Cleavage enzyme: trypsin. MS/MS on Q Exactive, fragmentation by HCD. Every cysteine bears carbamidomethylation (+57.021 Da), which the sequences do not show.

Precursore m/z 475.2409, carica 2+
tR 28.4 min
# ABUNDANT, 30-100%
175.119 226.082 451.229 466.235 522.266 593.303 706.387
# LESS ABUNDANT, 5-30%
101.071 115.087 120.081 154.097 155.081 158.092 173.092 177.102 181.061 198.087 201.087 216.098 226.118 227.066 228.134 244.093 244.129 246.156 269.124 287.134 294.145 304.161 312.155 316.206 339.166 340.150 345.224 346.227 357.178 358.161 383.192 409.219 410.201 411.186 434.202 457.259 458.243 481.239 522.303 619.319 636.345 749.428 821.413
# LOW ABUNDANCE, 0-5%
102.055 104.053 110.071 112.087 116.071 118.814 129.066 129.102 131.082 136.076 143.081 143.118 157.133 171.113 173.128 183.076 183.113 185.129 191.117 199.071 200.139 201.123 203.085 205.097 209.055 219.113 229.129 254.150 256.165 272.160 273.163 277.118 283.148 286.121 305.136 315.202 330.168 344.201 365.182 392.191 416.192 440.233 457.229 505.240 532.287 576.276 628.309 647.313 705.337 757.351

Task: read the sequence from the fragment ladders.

The neutral mass of the precursor (m/z 475.2409, 2+) is 948.467 Da.

From the C-terminus, the y series, with water plus one proton (19.018) as its origin:
y1 175.119: +156.101 = R
y2 304.161: +129.042 = E
y3 451.229: +147.068 = F
y4 522.266: +71.037 = A
y5 593.303: +71.037 = A
y6 706.387: +113.084 = L/I
y7 821.413: +115.026 = D
Delta mass, final y ion to intact peptide (MH+): 128.06 = Q

b series (read from the N-terminus; start 1.007, a proton):
b2 244.093: +243.086 = a gap that may be D + Q, or E + N, or G + W (this step gives no order)
b3 357.178: +113.085 = L/I

The peptide that matches is QDLAAFER, with a calculated mass of 948.466 Da. The mass differences alone cannot distinguish L from I.

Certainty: secure, 99%
Peak assignments:
593.303 y5
522.266 y4
706.387 y6
175.119 y1
466.235 parent-H2O++
451.229 y3
226.082 b2-H2O
340.150 b3-NH3
821.413 y7
244.093 b2
227.066 b2-NH3
339.166 b3-H2O
120.081 imm F
304.161 y2
158.092 y1-NH3
411.186 b4-NH3
101.071 a1
410.201 b4-H2O
434.202 y3-NH3
481.239 b5-H2O
357.178 b3
216.098 a2
115.087 AA-CO internal
287.134 y2-NH3
505.240 y4-NH3
102.055 imm E
157.133 LA-CO internal
112.087 imm R-NH3
277.118 FE internal
185.129 LA internal
628.309 b6-H2O
576.276 y5-NH3
219.113 AF internal
256.165 LAA internal
191.117 AF-CO internal
143.081 AA internal
757.351 b7-H2O